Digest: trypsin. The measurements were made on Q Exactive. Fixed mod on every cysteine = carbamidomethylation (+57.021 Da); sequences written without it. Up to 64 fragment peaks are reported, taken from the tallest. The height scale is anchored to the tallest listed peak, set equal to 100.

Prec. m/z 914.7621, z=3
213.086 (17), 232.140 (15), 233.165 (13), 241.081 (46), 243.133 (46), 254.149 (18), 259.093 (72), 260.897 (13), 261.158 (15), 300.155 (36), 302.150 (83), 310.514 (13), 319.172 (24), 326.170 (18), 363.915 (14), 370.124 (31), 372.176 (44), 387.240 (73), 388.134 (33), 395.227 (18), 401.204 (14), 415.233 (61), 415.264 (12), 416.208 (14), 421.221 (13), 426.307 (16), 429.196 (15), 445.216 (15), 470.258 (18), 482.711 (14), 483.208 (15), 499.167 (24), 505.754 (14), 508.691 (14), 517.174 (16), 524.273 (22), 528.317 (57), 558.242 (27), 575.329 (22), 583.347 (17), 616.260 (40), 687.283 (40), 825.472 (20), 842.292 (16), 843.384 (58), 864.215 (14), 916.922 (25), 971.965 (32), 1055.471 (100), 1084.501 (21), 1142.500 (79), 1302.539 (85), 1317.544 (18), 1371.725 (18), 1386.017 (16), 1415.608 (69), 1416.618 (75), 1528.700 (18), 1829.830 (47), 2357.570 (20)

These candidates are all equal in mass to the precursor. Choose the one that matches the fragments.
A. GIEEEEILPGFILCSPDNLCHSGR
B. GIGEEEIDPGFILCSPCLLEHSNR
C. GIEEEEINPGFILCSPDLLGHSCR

Candidate A: GIEEEEILPGFILCSPDNLCHSGR. Matches among the b and y ions: 15 for A, 1 for B and 6 for C.

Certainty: fairly confident, 90%
Matched peaks: y9 (1055.471); y11 (1302.539); y3-NH3 (302.150); y10 (1142.500); y12 isotope (1416.618); internal-EE (259.093); y12 (1415.608); internal-LPGF (415.233); y7 (843.384); internal-PGFIL (528.317); y16 (1829.830); internal-EE-H2O (241.081); internal-IE (243.133); internal-IEE (372.176); y5 (616.260); b6 (687.283); b3 (300.155); internal-EEE (388.134); y17^2+ (971.965); internal-EEE-H2O (370.124); b5 (558.242); y3 (319.172); y19-NH3^2+ (1084.501); y13 (1528.700); internal-PD (213.086); internal-EEEE (517.174); y2 (232.140); internal-FI (261.158); b4 (429.196); a4 (401.204); internal-FI-CO (233.165)